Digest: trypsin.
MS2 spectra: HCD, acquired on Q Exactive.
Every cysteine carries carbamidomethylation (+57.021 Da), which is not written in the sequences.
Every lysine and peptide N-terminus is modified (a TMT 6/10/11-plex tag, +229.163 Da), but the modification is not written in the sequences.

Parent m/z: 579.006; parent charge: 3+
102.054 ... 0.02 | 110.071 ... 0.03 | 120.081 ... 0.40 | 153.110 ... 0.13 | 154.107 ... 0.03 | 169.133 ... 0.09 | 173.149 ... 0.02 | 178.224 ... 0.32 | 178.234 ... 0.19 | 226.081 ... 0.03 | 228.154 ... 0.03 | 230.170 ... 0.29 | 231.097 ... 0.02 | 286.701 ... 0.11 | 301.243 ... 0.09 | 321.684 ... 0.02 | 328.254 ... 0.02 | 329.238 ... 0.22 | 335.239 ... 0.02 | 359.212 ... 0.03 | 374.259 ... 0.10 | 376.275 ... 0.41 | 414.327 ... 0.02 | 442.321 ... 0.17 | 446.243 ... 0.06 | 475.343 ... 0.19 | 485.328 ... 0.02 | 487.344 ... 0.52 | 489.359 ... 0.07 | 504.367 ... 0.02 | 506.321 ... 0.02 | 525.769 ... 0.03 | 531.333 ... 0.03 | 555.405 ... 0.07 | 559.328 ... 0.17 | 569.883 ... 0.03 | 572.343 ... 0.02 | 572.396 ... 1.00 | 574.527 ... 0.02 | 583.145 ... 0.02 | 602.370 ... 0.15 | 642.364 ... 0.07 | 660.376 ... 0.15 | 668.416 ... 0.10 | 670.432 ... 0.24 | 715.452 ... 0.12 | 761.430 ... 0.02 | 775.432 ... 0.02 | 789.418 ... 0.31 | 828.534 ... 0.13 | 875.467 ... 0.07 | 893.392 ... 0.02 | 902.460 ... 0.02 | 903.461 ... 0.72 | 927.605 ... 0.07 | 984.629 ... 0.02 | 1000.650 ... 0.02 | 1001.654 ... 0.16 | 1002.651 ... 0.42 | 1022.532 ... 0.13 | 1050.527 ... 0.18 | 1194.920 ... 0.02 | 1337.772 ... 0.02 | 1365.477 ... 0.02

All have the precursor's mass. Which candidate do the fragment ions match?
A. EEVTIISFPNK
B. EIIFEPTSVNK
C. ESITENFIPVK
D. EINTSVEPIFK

ESITENFIPVK, option C.

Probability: 0.99
Matched peaks: 376.275 y1, 475.343 y2, 572.396 y3, 286.701 y3 2+, 359.212 b1, 446.243 b2, 559.328 b3, 660.376 b4, 789.418 b5, 903.461 b6, 1050.527 b7, 642.364 b4-H2O, 531.333 a3, 875.467 a6, 1022.532 a7, 231.097 int(TE), 102.054 immonium E, 120.081 immonium F, 230.170 tag ion